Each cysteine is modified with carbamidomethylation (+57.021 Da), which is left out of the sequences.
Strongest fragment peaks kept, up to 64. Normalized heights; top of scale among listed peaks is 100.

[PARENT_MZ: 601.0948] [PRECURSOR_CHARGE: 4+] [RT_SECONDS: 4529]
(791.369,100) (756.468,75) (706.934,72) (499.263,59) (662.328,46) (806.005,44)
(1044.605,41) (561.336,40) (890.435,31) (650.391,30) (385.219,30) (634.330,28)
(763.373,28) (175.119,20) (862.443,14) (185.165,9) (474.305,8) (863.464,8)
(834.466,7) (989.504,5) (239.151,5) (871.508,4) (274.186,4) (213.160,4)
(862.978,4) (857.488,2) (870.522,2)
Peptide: RIDNYEVVIVRPLSSVSSLVR
Chance of being right: 99%
Monoisotopic mass: 2400.3489 Da
Precursor mass error: +0.5 ppm
Explained intensity: 97%
Precursor neutral mass: 2400.350 Da
What each peak is: y1 at 175.119, y2 at 274.186, y4 at 474.305, y5 at 561.336, y8 at 834.466, y10 at 1044.605, y12^2+ at 650.391, y13^2+ at 706.934, y14^2+ at 756.468, y15^2+ at 806.005, y16^2+ at 870.522, b3 at 385.219, b4 at 499.263, b5 at 662.328, b6 at 791.369, b7 at 890.435, b8 at 989.504, b15-NH3^2+ at 862.978, a5 at 634.330, a6 at 763.373, a7 at 862.443, internal VI-CO at 185.165, internal VI at 213.160

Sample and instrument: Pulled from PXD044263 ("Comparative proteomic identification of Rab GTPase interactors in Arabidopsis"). This one is from Arabidopsis thaliana. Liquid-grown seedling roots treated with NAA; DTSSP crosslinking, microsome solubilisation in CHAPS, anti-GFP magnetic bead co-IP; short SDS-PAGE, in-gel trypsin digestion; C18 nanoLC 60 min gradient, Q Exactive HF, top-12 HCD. Conditions of this sample: strain: Col-0; material: roots; treatment: naphthyl acetic acid; dose: 5 µM; time: 3 days after treatment (17 days growth); medium: 0.3x Murashige and Skoog, 1% sucrose, liquid; extract: anti-GFP co-immunoprecipitation of crosslinked microsomes. Proteolytic enzyme: trypsin.